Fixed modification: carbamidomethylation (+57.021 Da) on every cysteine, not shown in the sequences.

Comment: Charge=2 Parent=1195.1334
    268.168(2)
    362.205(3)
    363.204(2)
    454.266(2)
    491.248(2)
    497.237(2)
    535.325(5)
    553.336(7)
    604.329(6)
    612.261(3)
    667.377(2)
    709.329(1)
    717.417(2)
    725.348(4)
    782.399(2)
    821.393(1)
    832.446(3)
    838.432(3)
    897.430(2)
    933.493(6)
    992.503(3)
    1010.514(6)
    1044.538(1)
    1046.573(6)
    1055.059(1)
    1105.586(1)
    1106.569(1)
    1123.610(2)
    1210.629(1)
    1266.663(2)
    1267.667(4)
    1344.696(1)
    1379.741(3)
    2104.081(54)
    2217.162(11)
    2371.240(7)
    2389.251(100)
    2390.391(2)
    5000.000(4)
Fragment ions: 362.205 y3 +TNK | 491.248 y4 +E | 604.329 y5 +L | 717.417 y6 +I | 832.446 y7 +D | 933.493 y8 +T | 1046.573 y9 +I | 1266.663 y11 +GY | 1379.741 y12 +L | 2104.081 y19 | 2217.162 y20 +L | 454.266 b5 | 553.336 b6 +V | 667.377 b7 +N | 782.399 b8 +D | 897.430 b9 +D | 1010.514 b10 +I | 1123.610 b11 +L | 268.168 b3-H2O | 535.325 b6-H2O | 992.503 b10-H2O | 1105.586 b11-H2O | 1106.569 b11-NH3 | 2389.251 prec | 497.237 int PAVND | 612.261 int PAVNDD
Shortlist:
* ATLPAVNDDILGYITDILETNK [99%]
Mods: none
Monoisotopic mass: 2388.2424 Da
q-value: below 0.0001
Stretches of unproven order: A1-T2, P4-A5, G12-Y13, T20-K22

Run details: Derived from Adineta vaga. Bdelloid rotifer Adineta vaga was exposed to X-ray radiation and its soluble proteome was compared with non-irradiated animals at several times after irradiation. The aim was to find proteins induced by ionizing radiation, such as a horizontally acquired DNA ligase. Sample conditions: material: whole animal soluble protein extract. Protease: trypsin. Recorded on timsTOF Pro.